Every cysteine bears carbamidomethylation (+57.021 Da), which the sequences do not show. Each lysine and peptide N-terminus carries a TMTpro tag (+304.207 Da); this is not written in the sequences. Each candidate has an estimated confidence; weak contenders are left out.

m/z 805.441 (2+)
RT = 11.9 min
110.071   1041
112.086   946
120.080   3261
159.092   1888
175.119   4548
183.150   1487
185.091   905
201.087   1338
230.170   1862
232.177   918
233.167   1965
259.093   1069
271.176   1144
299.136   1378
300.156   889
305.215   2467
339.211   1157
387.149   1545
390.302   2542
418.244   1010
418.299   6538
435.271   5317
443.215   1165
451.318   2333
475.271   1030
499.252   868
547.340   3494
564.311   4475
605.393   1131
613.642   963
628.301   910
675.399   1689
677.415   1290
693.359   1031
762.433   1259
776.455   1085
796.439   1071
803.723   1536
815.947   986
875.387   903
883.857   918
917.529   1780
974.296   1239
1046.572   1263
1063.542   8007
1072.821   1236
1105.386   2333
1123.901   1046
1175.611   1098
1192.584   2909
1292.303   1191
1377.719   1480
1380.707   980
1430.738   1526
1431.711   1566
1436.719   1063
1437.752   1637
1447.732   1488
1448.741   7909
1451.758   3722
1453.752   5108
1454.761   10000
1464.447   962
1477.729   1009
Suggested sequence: LEGAEIEEFLR
Reliability: 0.99
Modifications: only the fixed ones; Monoisotopic mass: 1608.8684 Da; Bonds covered: 7 of 10; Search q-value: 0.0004; Protein: 1-phosphatidylinositol 4,5-bisphosphate phosphodiesterase delta-3 (PLCD3, Q8N3E9); Protein positions: 238-248; Residues the ladder does not order: G3-A4, E5-I6, F9-L10
Peak identities: y1 = 175.119, y3 = 435.271, y4 = 564.311, y5 = 693.359, y9 = 1063.542, y10 = 1192.584, b1 = 418.299, b2 = 547.340, b4 = 675.399, b6 = 917.529, b7 = 1046.572, b8 = 1175.611, y2-NH3 = 271.176, y3-NH3 = 418.244, a1 = 390.302, prec-H2O(2+) = 796.439, int EGAE = 387.149, int AEIE = 443.215, immonium R-NH3 = 112.086, immonium F = 120.080, intact tag = 305.215

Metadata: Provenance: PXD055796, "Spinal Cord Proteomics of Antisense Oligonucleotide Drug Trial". Species of origin: Homo sapiens. Peptides were produced with trypsin as the protease. Acquisition details: instrument Orbitrap Astral, fragmentation HCD.